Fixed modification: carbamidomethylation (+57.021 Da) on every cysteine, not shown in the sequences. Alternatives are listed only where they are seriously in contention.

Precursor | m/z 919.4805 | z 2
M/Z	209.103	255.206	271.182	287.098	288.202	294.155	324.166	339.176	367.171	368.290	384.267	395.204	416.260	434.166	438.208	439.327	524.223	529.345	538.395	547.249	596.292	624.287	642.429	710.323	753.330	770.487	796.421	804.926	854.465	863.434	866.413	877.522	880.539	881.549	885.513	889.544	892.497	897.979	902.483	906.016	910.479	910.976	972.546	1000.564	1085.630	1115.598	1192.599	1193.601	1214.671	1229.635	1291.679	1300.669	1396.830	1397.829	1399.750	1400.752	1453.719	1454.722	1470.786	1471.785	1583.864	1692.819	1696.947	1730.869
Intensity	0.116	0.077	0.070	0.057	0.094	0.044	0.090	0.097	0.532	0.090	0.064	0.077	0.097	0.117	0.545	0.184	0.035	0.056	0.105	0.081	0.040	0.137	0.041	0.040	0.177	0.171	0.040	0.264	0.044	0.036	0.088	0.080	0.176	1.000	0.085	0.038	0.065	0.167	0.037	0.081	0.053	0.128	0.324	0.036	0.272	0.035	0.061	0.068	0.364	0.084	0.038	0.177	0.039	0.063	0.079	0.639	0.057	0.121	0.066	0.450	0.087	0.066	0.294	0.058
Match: (+43.01)-SVHAWEISDQLLQIR (0.99)
Chemical formula: C81H128N24O25; Calculated mass: 1836.9482 Da; Share of listed intensity explained: 52%; Observed mass: 1836.946 Da; Order taken from the database: I14-R15
Peak labels: [(209.103, "HA internal"), (288.202, "y2"), (339.176, "a3"), (367.171, "b3"), (416.260, "y3"), (438.208, "b4"), (524.223, "HAWE internal"), (529.345, "y4"), (596.292, "a5"), (624.287, "b5"), (642.429, "y5"), (753.330, "b6"), (770.487, "y6"), (804.926, "y13++"), (854.465, "y14++"), (866.413, "b7"), (885.513, "y7"), (910.479, "parent-H2O++"), (972.546, "y8"), (1085.630, "y9"), (1214.671, "y10"), (1400.752, "y11"), (1471.785, "y12")]

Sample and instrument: The origin of the sample is Homo sapiens. Conditions of this sample: strain: BT-474; material: cultured breast cancer cells; extract: full proteome, hydrophilic strong anion exchange fractionation; fraction: 13. Proteins were digested with trypsin. Fragmentation type: HCD.